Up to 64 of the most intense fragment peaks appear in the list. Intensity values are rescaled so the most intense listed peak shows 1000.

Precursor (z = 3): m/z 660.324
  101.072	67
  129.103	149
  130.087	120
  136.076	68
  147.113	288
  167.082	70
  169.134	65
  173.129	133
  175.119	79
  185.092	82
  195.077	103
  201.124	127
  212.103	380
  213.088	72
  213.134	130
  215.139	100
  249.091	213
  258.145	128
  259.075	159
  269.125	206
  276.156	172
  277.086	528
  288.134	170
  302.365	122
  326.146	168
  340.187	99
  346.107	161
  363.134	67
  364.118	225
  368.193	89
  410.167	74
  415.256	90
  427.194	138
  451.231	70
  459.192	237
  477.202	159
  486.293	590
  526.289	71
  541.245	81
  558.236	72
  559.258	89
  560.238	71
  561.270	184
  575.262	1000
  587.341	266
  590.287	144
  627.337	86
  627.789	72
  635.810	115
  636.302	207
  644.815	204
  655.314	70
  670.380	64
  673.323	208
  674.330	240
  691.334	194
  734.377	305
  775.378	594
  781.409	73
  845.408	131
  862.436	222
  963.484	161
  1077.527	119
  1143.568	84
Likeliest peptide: M[+15.9949]ESLLTPNNTQM[+15.9949]TPLEK
Assignment confidence: 99%
Next best: none in contention
Molecular formula: C82H139N21O31S2; Monoisotopic mass: 1977.9387 Da; Share of listed intensity explained: 63%; Cleavages seen: 13 of 16; Observed mass: 1977.950 Da; Order not fixed by the main ion series: M1-E2, P7-N8, P14-L15
Ion assignments:
m/z 101.072: Imm-Q
m/z 129.103: y1-H2O+
m/z 130.087: y1-NH3+
m/z 147.113: y1+
m/z 173.129: int SL-CO
m/z 201.124: int SL
m/z 212.103: int PN
m/z 213.088: b2-CH4SO+
m/z 215.139: int LT
m/z 249.091: a2+
m/z 258.145: y2-H2O+
m/z 259.075: b2-H2O+
m/z 276.156: y2+
m/z 277.086: b2+
m/z 326.146: int PNN
m/z 340.187: int PLE
m/z 346.107: b3-H2O+
m/z 364.118: b3+
m/z 415.256: int SLLT
m/z 427.194: int TPNN
m/z 459.192: b4-H2O+
m/z 477.202: b4+
m/z 486.293: y4+
m/z 526.289: b5-CH4SO+
m/z 587.341: y5+
m/z 590.287: b5+
m/z 627.337: b6-CH4SO+
m/z 635.810: y11-H2O++
m/z 636.302: y11-NH3++
m/z 644.815: y11++
m/z 670.380: y6-CH4SO+
m/z 673.323: b6-H2O+
m/z 691.334: b6+
m/z 734.377: y6+
m/z 845.408: y7-NH3+
m/z 862.436: y7+
m/z 963.484: y8+
m/z 1077.527: y9+

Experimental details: The biological source of the sample is Legionella pneumophila. The protease here was trypsin. These are HCD spectra acquired on Q Exactive.